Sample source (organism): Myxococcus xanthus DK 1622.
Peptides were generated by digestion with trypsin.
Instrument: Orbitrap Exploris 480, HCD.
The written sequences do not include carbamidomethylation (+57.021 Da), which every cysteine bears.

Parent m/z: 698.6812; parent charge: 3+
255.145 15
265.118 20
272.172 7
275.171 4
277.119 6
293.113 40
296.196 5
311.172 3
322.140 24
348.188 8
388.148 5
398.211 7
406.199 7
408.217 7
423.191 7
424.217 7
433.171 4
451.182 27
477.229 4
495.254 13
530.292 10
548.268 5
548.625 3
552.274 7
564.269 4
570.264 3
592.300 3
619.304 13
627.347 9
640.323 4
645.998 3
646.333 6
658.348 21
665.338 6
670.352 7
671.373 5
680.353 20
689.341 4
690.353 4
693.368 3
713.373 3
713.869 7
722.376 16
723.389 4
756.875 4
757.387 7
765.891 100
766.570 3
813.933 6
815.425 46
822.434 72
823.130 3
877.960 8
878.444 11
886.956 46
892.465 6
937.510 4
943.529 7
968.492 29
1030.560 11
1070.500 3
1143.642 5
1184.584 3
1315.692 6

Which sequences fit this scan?
SAYEISQGDLSKPVAAEGGSK (confidence 99%)

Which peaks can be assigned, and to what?
y4 at 348.19, y5 +E at 477.23, y6 +A at 548.27, y7 +A at 619.30, y9 +PV at 815.43, y9++ at 408.22, y10 +K at 943.53, y11 +S at 1030.56, y12 +L at 1143.64, y14 +GD at 1315.69, y14++ at 658.35, y15++ +Q at 722.38, y16++ +S at 765.89, y17++ +I at 822.43, y18++ +E at 886.96, y19++ +Y at 968.49, y19+++ at 646.00, b3 +SAY at 322.14, b4 +E at 451.18, b5 +I at 564.27, y15-H2O++ at 713.37, y15-NH3++ at 713.87, y16-NH3++ at 757.39, y18-H2O++ at 877.96, y18-NH3++ at 878.44, b4-H2O at 433.17, a4 at 423.19, YE-CO internal at 265.12, YE internal at 293.11, SQGD internal at 388.15, YEI internal at 406.20, y19+++ isotope at 646.33